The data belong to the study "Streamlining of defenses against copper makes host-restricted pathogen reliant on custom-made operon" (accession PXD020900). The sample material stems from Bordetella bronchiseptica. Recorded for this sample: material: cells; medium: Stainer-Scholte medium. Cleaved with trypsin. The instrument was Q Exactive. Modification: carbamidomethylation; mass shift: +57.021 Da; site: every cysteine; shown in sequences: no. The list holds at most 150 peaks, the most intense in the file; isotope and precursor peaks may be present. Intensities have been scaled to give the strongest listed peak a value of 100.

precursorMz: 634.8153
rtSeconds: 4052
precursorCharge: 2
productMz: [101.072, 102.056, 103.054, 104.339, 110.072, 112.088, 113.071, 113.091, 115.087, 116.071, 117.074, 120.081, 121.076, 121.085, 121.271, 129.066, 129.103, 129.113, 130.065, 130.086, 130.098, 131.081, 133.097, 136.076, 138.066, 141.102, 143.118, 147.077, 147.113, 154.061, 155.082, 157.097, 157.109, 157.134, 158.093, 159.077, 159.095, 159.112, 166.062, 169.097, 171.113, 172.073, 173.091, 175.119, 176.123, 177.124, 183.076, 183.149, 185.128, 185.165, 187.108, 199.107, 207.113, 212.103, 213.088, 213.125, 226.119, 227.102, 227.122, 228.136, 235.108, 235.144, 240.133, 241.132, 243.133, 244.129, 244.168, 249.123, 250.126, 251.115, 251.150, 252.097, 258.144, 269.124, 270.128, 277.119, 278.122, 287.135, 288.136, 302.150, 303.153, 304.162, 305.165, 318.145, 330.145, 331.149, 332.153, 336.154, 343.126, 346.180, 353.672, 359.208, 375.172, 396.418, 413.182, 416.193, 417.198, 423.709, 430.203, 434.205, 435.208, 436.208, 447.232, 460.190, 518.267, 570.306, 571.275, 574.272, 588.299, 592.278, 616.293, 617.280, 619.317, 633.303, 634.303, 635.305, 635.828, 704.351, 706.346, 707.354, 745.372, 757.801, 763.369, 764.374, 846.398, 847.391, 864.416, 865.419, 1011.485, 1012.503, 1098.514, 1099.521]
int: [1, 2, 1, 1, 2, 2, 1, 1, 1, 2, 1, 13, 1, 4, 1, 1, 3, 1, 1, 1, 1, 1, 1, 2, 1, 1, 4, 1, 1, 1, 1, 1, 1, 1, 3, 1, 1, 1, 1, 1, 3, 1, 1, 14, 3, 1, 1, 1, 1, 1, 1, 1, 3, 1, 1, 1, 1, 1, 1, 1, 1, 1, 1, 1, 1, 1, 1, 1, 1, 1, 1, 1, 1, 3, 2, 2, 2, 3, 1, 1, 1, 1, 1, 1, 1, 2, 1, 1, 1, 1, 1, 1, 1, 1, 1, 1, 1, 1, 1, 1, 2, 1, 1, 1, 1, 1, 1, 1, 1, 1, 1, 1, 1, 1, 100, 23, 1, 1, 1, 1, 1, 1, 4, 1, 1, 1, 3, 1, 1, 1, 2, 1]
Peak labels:
175.119: y1
346.180: y3
447.232: y4
518.267: y5
619.317: y6
706.346: y7
353.672: y7(2+)
763.369: y8
864.416: y9
1011.485: y10
1098.514: y11
171.113: b2
258.144: b3
157.109: y1-18
158.093: y1-17
430.203: y4-17
846.398: y9-18
847.391: y9-17
423.709: y9-18(2+)
240.133: b3-18
143.118: a2
131.081: int(TG-28)
155.082: int(TA-18)
159.077: int(TG)
159.112: int(VS-28)
169.097: int(VS-18)
172.073: int(GN)
173.091: int(TA)
187.108: int(VS)
207.113: int(SF-28)
235.108: int(SF)
249.123: int(FT)
318.145: int(SFT-18)
336.154: int(SFT)
112.088: imm(R-17)
120.081: imm(F)
129.113: imm(R)
113.091: imm(R-17) 13C
159.095: y1-17 13C
176.123: y1 13C
177.124: y1 13C2
707.354: y7 13C
764.374: y8 13C
865.419: y9 13C
1099.521: y11 13C
Proposed peptide: AVSFTGSTATGNR
Probability correct: 99%
Elemental formula: C52H85N17O20; Calculated monoisotopic mass: 1267.6157 Da; Matched intensity: 29%; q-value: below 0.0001; Species: Bordetella bronchiseptica; Precursor neutral mass: 1267.616 Da